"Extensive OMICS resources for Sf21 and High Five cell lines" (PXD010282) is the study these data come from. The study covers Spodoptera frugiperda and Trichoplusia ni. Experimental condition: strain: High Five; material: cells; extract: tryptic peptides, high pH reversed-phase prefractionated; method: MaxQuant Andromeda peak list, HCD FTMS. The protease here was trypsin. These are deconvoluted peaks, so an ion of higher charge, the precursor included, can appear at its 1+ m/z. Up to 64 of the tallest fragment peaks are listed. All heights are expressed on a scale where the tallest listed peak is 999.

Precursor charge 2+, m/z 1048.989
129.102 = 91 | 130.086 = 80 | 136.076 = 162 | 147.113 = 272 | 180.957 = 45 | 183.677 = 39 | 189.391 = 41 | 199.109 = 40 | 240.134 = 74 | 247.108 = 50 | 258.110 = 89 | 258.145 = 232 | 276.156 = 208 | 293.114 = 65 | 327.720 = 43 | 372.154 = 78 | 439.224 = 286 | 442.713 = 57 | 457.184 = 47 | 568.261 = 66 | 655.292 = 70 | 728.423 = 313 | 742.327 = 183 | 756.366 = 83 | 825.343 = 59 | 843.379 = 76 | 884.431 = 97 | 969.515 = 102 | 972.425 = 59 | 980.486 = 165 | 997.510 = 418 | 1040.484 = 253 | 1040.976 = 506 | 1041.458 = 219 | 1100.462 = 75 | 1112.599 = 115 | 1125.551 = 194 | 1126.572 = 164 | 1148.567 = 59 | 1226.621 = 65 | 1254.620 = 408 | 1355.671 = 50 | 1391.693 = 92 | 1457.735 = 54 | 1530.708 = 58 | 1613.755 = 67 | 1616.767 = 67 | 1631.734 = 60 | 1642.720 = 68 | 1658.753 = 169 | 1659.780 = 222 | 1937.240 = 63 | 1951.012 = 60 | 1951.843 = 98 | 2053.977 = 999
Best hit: [Carbamyl]-AEQIRDQIQETSSEYEK
Match confidence: fairly high
Other possibilities: none in contention
Chemical formula: C86H137N25O36; Bond coverage: 12 of 16; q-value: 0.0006; Neutral mass: 2095.963 Da
Fragment matches:
129.102 = 91 [y1-18] | 130.086 = 80 [y1-17] | 136.076 = 162 [Y immonium] | 147.113 = 272 [y1] | 180.957 = 45 [unassigned] | 183.677 = 39 [unassigned] | 189.391 = 41 [unassigned] | 199.109 = 40 [unassigned] | 240.134 = 74 [unassigned] | 247.108 = 50 [unassigned] | 258.110 = 89 [EQ internal] | 258.145 = 232 [y2-18] | 276.156 = 208 [y2] | 293.114 = 65 [EY internal] | 327.720 = 43 [unassigned] | 372.154 = 78 [b3] | 439.224 = 286 [y3] | 442.713 = 57 [unassigned] | 457.184 = 47 [unassigned] | 568.261 = 66 [y4] | 655.292 = 70 [y5] | 728.423 = 313 [unassigned] | 742.327 = 183 [y6] | 756.366 = 83 [b6] | 825.343 = 59 [unassigned] | 843.379 = 76 [y7] | 884.431 = 97 [b7] | 969.515 = 102 [a8] | 972.425 = 59 [y8] | 980.486 = 165 [b8-17] | 997.510 = 418 [b8] | 1040.484 = 253 [p-17^2+] | 1040.976 = 506 [unassigned] | 1041.458 = 219 [unassigned] | 1100.462 = 75 [y9] | 1112.599 = 115 [unassigned] | 1125.551 = 194 [b9] | 1126.572 = 164 [unassigned] | 1148.567 = 59 [unassigned] | 1226.621 = 65 [a10] | 1254.620 = 408 [b10] | 1355.671 = 50 [b11] | 1391.693 = 92 [unassigned] | 1457.735 = 54 [unassigned] | 1530.708 = 58 [unassigned] | 1613.755 = 67 [unassigned] | 1616.767 = 67 [unassigned] | 1631.734 = 60 [unassigned] | 1642.720 = 68 [unassigned] | 1658.753 = 169 [b14] | 1659.780 = 222 [unassigned] | 1937.240 = 63 [unassigned] | 1951.012 = 60 [unassigned] | 1951.843 = 98 [unassigned] | 2053.977 = 999 [unassigned]